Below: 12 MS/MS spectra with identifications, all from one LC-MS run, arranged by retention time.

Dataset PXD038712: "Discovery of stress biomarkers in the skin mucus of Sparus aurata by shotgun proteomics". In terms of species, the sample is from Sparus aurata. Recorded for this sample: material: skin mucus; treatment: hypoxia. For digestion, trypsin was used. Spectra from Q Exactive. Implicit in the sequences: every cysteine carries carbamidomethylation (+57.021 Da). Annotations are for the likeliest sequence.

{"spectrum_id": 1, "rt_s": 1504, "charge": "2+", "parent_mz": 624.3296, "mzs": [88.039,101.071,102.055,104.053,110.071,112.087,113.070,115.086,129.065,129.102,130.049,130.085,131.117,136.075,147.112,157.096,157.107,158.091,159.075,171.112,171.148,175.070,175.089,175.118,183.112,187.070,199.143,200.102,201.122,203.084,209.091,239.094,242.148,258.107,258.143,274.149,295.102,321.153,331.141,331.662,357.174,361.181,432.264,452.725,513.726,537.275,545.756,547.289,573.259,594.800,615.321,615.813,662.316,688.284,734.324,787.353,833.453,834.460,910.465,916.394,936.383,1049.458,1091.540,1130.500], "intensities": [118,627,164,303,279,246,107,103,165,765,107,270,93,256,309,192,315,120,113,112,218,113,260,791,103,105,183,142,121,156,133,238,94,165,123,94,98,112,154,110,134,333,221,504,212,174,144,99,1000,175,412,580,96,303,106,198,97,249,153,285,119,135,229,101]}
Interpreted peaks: imm E (102.055), imm R-NH3 (112.087), imm Y (136.075), y(1)-H2O (157.107), y(1)-NH3 (158.091), y(1) (175.118), y(2)-NH3 (321.153), y(5) (537.275), parent-H2O²⁺ (615.321), parent-NH3²⁺ (615.813), b(10) (910.465), y(11) (1091.540)
Peptide call: RPVAGTEGAAYR
Certainty: probable, 90%
Calculated monoisotopic mass: 1246.6418 Da
Explained intensity: 25%
Probably mixed in: MAQEVDPDGER, charge 2, m/z 623.77; its peaks: b(2) (203.084), b(3) (331.141), y(3) (361.181), y(5) (573.259), y(7) (787.353)

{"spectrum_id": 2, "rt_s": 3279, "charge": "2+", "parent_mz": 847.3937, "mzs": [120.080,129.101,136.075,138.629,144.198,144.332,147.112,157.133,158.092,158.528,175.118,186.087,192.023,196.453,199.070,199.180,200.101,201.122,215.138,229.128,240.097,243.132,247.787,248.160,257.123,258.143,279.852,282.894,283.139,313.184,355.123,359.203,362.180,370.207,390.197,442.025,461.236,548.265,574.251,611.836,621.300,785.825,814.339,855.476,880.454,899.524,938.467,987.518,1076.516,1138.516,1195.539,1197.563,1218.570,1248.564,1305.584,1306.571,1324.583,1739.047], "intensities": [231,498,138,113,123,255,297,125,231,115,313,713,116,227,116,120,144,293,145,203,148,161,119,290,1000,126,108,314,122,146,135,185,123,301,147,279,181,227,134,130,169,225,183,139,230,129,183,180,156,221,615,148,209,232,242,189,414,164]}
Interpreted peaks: y(1)-H2O (129.101), y(1) (147.112), a(2) (158.092), b(2) (186.087), a(3) (229.128), b(3)-NH3 (240.097), b(3) (257.123), b(4) (370.207), y(5) (621.300), y(10) (1138.516), y(11) (1195.539), y(12)-H2O (1306.571), y(12) (1324.583)
Peptide call: NAAIEGPSTTMTQNMK
Certainty: probable, 90%
Calculated monoisotopic mass: 1692.7811 Da
Explained intensity: 39%

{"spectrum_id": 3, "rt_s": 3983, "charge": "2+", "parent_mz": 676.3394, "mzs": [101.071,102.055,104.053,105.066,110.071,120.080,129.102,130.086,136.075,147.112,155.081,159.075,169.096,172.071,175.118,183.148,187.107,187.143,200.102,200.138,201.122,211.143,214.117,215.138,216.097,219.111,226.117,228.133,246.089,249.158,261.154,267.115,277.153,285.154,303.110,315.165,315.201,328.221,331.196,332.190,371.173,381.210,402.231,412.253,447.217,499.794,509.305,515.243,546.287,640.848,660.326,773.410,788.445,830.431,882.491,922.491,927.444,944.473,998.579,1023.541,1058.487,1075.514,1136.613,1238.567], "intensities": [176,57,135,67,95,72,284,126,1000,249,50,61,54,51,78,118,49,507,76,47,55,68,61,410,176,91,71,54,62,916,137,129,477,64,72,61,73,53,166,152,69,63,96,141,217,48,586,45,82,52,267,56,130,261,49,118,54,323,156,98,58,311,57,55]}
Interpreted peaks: imm M (104.053), y(1)-H2O (129.102), y(1)-NH3 (130.086), imm Y (136.075), y(1) (147.112), internal-NG (172.071), internal-IN-CO (200.138), internal-NV (214.117), internal-IN (228.133), internal-MN (246.089), a(2) (249.158), y(2) (261.154), b(2) (277.153), internal-NGI (285.154), internal-MNG (303.110), y(3)-NH3 (315.165), y(3) (332.190), y(4) (447.217), y(5) (546.287), y(6) (660.326), y(7) (773.410), y(8) (830.431), y(9)-NH3 (927.444), y(9) (944.473), y(10)-NH3 (1058.487), y(10) (1075.514), y(11) (1238.567)
Peptide call: IYMNGINVDANK
Certainty: confident, 99%
Calculated monoisotopic mass: 1350.6602 Da
Explained intensity: 56%
Probably mixed in: TLLTGENIPPPAK, charge 2, m/z 675.88; its peaks: b(2) (215.138), y(3) (315.201), b(3) (328.221), y(4) (412.253), y(5) (509.305), y(9) (922.491), y(10) (1023.541)

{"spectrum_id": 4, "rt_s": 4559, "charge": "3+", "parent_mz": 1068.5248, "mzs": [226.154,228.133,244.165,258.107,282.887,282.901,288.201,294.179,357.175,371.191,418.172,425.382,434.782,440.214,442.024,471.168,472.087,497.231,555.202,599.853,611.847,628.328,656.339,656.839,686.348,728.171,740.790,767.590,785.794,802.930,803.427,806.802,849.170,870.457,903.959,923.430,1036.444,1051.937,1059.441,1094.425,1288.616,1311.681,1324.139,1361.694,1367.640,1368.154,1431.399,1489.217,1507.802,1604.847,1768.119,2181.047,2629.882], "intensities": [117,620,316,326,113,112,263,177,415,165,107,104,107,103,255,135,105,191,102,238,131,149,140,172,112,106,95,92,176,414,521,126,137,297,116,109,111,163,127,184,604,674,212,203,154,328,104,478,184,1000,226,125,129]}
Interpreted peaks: y(2)-H2O (226.154), b(2) (228.133), y(2) (244.165), internal-QE (258.107), internal-PPV (294.179), b(3) (357.175), internal-QEL (371.191), internal-PDEE (471.168), b(6) (628.328), y(12)²⁺ (656.339), y(12)²⁺ iso1 (656.839), y(15)²⁺ (802.930), y(15)²⁺ iso1 (803.427), y(8) (870.457), y(24)²⁺ (1288.616), y(12) (1311.681), b(25)²⁺ (1324.139), y(26)²⁺ (1367.640), y(14) (1507.802), y(15) (1604.847)
Peptide call: VQELSAPDEEQANSTPPVPESKPSEAELPK
Certainty: probable, 90%
Calculated monoisotopic mass: 3202.5517 Da
Explained intensity: 57%

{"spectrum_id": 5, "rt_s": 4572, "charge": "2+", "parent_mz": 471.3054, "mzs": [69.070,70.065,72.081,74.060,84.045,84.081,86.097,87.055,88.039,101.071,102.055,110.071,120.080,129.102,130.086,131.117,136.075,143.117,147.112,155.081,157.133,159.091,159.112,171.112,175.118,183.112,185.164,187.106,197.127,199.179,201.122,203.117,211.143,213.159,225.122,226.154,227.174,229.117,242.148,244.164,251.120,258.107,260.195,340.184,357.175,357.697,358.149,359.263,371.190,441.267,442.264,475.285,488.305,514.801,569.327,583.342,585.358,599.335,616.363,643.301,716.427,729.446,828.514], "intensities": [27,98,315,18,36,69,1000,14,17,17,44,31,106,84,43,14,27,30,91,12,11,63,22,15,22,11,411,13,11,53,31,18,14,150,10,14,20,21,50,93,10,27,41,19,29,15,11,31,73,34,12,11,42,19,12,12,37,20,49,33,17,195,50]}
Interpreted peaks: imm V (72.081), imm E-H2O (84.045), imm K-NH3 (84.081), imm L/I (86.097), imm Q (101.071), imm E (102.055), y(1)-H2O (129.102), y(1)-NH3 (130.086), y(1) (147.112), a(2) (185.164), internal-EV-CO (201.122), b(2) (213.159), internal-EV (229.117), internal-IQ (242.148), internal-QE (258.107), y(2) (260.195), internal-QEV (357.175), y(3) (359.263), internal-IQE (371.190), y(4) (488.305), b(5) (583.342), y(5)-NH3 (599.335), y(5) (616.363), y(6) (729.446), y(7) (828.514)
Peptide call: IVIQEVLK
Certainty: confident, 99%
Calculated monoisotopic mass: 940.5957 Da
Explained intensity: 74%

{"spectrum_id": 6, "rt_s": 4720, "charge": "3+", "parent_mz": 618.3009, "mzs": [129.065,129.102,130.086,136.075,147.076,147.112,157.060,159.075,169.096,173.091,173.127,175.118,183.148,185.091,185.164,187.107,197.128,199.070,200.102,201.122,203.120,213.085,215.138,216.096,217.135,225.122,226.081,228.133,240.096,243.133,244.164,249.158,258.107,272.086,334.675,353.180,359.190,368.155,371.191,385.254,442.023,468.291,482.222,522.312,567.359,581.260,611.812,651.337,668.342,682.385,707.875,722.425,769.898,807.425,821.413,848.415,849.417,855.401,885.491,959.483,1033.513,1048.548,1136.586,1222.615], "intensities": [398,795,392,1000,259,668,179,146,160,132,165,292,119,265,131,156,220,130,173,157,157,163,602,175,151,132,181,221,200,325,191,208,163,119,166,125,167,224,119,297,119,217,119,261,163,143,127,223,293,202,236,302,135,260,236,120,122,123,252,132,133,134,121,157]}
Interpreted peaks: imm Y (136.075), a(2) (147.076), b(2)-H2O (157.060), y(1) (175.118), internal-GAV (228.133), b(3)-H2O (272.086), y(3) (385.254), y(4) (522.312), y(10)²⁺ (611.812), y(6) (722.425), y(7) (885.491), y(8) (1048.548), y(10) (1222.615)
Peptide call: SSDNGAVSSYYSLHPLR
Certainty: probable, 90%
Calculated monoisotopic mass: 1851.8751 Da
Explained intensity: 25%

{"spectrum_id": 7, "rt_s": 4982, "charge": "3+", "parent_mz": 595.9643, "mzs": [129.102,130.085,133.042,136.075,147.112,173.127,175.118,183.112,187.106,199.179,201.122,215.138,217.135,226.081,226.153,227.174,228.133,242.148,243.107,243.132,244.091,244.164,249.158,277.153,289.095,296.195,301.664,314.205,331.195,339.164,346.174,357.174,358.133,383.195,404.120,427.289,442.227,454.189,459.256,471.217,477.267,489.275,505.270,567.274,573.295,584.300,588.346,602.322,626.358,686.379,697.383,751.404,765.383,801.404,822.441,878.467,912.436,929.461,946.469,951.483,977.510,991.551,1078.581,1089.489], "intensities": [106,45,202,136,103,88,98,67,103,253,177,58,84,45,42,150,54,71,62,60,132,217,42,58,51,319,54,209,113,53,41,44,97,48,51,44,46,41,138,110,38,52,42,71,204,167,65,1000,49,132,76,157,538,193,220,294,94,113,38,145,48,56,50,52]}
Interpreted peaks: y(1)-H2O (129.102), y(1)-NH3 (130.085), imm C(cam) (133.042), y(1) (147.112), a(2) (199.179), y(2)-H2O (226.153), b(2) (227.174), y(2) (244.164), a(3) (314.205), y(3) (331.195), internal-LDQ (357.174), internal-DQN (358.133), internal-CQD (404.120), y(4)-NH3 (442.227), y(4) (459.256), internal-LDQN (471.217), b(5)-NH3 (567.274), y(5) (573.295), b(5) (584.300), y(6) (686.379), b(6) (697.383), y(7) (801.404), y(8)-NH3 (912.436), y(8) (929.461), y(9) (1089.489)
Peptide call: LLDQNLCQDLNQSPK
Certainty: confident, 99%
Calculated monoisotopic mass: 1784.8727 Da
Explained intensity: 39%
Probably mixed in: LSLLYPATTGR, charge 2, m/z 596.34; its peaks: y(1) (175.118), b(2) (201.122), b(4) (427.289), y(5) (505.270), y(6) (602.322), y(7) (765.383), y(8) (878.467), y(9) (991.551), y(10) (1078.581)

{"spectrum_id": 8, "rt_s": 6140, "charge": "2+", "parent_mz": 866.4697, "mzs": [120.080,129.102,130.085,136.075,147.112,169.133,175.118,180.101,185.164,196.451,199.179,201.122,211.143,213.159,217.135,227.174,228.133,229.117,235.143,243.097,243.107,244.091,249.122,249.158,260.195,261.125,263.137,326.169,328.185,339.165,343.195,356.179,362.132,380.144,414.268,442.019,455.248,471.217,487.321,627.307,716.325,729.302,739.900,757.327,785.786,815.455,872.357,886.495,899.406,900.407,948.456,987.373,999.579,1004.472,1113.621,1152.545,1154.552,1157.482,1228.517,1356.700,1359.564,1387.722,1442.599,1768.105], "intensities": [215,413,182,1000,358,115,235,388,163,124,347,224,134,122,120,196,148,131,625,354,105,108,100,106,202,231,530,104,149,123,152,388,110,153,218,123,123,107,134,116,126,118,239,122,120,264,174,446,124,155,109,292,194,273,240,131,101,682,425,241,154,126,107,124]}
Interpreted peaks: y(1)-H2O (129.102), y(1)-NH3 (130.085), imm Y (136.075), y(1) (147.112), a(2) (235.143), y(2) (260.195), b(2) (263.137), internal-IDQN (471.217), y(4) (487.321), b(6)-NH3 (716.325), y(7) (815.455), y(8) (886.495), y(9) (999.579), y(10) (1113.621), y(12) (1356.700)
Peptide call: VYIDQNLAAQENILK
Certainty: confident, 99%
Calculated monoisotopic mass: 1730.9203 Da
Explained intensity: 36%
Probably mixed in: LLM(ox)MAGIDDCYTSAR, charge 2, m/z 866.89; its peaks: y(1) (175.118), b(2) (227.174), y(6) (757.327), y(7) (872.357), y(8) (987.373), y(10) (1157.482), y(11) (1228.517), y(12) (1359.564)

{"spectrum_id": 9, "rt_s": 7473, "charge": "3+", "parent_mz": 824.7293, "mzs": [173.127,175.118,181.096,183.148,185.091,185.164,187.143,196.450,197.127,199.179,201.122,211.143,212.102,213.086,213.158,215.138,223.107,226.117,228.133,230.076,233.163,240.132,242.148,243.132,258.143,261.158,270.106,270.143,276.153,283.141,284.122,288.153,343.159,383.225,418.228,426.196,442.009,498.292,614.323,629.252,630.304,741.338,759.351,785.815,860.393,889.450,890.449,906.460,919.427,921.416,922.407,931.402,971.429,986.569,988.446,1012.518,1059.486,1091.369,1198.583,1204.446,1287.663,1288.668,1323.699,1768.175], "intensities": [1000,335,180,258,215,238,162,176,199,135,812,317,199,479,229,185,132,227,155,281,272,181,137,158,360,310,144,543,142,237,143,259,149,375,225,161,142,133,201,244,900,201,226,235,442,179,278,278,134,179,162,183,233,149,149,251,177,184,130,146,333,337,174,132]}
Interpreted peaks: a(2) (173.127), internal-LP-CO (183.148), internal-PD-CO (185.091), b(2) (201.122), internal-LP (211.143), internal-PD (213.086), y(2)-H2O (258.143), internal-GPD (270.106), b(3)-H2O (270.143), y(2) (276.153), internal-PDA (284.122), b(3) (288.153), b(4)-H2O (383.225), y(4) (418.228), b(5) (498.292), internal-PDFGPD (629.252), y(6) (630.304), y(7)-H2O (741.338), y(7) (759.351), y(8) (860.393), y(18)²⁺ (931.402), y(9)-NH3 (971.429), y(9) (988.446), y(10) (1059.486)
Peptide call: TVSLPLPDFGPDSSAQTEPDAAEK
Certainty: probable, 90%
Calculated monoisotopic mass: 2471.1704 Da
Explained intensity: 50%

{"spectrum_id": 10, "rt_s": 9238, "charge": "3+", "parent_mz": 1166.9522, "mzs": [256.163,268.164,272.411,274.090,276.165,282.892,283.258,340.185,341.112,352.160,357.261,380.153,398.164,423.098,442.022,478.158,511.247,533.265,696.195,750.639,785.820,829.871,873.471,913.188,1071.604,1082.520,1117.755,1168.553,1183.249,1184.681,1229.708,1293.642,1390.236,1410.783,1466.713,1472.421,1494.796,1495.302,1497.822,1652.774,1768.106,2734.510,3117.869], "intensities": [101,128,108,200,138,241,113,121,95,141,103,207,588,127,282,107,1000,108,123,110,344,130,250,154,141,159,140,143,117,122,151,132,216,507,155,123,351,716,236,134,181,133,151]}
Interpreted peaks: internal-PLG (268.164), y(2) (276.165), internal-PEL (340.185), b(4)-H2O (380.153), b(4) (398.164), b(5) (511.247), y(4) (533.265), y(7) (873.471), y(9) (1071.604), y(10) (1184.681), y(12) (1410.783), y(27)²⁺ (1494.796), y(27)²⁺ iso1 (1495.302), y(13) (1497.822)
Peptide call: (pyro)-QATNLPLGPIIDTHGETFLSPELVVNLLQETR
Certainty: probable, 90%
Calculated monoisotopic mass: 3497.8406 Da
Explained intensity: 51%

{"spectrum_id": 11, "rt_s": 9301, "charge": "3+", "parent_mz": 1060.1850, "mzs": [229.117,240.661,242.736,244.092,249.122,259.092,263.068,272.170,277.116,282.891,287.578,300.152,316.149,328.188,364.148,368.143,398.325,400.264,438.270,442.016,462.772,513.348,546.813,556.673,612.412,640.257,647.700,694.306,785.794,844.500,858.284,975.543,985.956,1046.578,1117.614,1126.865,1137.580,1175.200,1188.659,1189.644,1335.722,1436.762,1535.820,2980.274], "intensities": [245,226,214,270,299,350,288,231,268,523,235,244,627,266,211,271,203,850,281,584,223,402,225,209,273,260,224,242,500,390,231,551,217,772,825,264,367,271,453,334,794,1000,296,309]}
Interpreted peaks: internal-LD (229.117), internal-TF (249.122), internal-EE (259.092), internal-DM(ox) (263.068), internal-FE (277.116), b(3) (316.149), internal-SFE (364.148), y(3) (400.264), y(4) (513.348), y(5) (612.412), y(7) (844.500), y(8) (975.543), y(9) (1046.578), y(10) (1117.614), y(20)²⁺ (1137.580), y(11) (1188.659), y(12) (1335.722), y(13) (1436.762)
Peptide call: SLDM(ox)DGNGVVSFEEFVTFAAAMTMVLPRK
Certainty: probable, 90%
Calculated monoisotopic mass: 3177.5185 Da
Explained intensity: 55%

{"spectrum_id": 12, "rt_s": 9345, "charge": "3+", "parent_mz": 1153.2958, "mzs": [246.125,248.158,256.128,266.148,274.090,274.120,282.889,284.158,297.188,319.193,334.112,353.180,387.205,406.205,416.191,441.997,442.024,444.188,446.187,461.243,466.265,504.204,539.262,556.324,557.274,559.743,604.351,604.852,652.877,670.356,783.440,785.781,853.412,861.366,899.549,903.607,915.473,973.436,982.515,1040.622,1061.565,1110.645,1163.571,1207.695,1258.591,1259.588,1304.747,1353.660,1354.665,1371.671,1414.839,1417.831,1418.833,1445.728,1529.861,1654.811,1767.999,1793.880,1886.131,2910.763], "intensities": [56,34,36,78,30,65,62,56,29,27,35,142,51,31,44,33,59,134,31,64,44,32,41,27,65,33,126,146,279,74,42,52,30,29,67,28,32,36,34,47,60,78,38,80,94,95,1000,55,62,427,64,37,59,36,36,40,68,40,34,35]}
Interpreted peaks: internal-CL-CO (246.125), y(2) (248.158), internal-TGP (256.128), internal-PSV-H2O (266.148), internal-CL (274.120), internal-PSV (284.158), y(3) (319.193), internal-CLL (387.205), internal-PPPN (406.205), internal-PSVC (444.188), internal-PSVCL (557.274), y(12)²⁺ (604.351), y(12)²⁺ iso1 (604.852), y(13)²⁺ (652.877), internal-PSVCLL (670.356), y(9) (899.549), y(11) (1110.645), y(12) (1207.695), b(12) (1258.591), b(12) iso1 (1259.588), y(13) (1304.747), b(13)-H2O (1353.660), b(13)-H2O iso1 (1354.665), b(13) (1371.671), y(14) (1417.831), y(14) iso1 (1418.833), b(16) (1654.811)
Peptide call: WLVTGPGGLDMMIPSVCLLIPPPNPLSIGLATK
Certainty: probable, 90%
Calculated monoisotopic mass: 3456.8587 Da
Explained intensity: 70%